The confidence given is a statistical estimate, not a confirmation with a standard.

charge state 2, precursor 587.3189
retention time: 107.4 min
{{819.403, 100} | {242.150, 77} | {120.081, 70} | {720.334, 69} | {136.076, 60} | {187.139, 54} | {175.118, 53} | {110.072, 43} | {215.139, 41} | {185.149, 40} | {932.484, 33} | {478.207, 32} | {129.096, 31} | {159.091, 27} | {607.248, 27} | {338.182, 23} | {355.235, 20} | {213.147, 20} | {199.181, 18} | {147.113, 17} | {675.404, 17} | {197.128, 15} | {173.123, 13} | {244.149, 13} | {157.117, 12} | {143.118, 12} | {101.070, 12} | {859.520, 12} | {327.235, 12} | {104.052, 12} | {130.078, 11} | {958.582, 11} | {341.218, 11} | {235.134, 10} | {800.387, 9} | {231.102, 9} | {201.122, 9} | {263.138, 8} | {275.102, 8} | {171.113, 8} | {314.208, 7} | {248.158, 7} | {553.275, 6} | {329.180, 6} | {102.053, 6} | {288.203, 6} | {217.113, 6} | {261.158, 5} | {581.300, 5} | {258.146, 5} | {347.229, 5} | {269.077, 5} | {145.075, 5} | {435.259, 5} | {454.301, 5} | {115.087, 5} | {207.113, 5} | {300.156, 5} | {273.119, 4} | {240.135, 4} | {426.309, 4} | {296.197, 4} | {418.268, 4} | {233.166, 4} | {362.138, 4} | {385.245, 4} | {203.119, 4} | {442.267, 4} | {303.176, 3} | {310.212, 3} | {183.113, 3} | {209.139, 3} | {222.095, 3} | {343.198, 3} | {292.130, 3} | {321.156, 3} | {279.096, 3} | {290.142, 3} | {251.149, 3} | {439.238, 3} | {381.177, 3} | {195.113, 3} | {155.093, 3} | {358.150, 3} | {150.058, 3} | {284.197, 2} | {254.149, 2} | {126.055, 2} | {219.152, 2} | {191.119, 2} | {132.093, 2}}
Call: GALIVLEGMDR
Assignment confidence: confident
Alternatives: -
Molecular formula: C50H88N14O16S | Theoretical neutral mass: 1172.6223 Da | Error: +0.8 ppm | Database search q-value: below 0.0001 | Precursor neutral mass: 1172.623 Da | Stretches of unproven order: G1-L3, G8-M9
Peak labels:
101.070: a2
104.052: Imm-M
175.118: y1
242.150: b3
273.119: y2-NH3
290.142: y2
300.156: internal-LEG
355.235: b4
426.309: a5
454.301: b5
478.207: y4
607.248: y5
720.334: y6
819.403: y7
932.484: y8
Probably mixed in: TLVALGSLAVTK, charge 2, m/z 586.87; its peaks: y1 147.113, b2 215.139, b3 314.208, y3 347.229, b4 385.245, y4 418.268, y7 675.404, y9 859.520

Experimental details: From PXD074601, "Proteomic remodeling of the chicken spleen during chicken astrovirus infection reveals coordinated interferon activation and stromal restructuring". Sampled organism(s): Gallus gallus. Sample conditions: strain: specific-pathogen-free White Leghorn; material: spleen; time: 4 days post-infection. Enzyme: trypsin. Run on Q Exactive.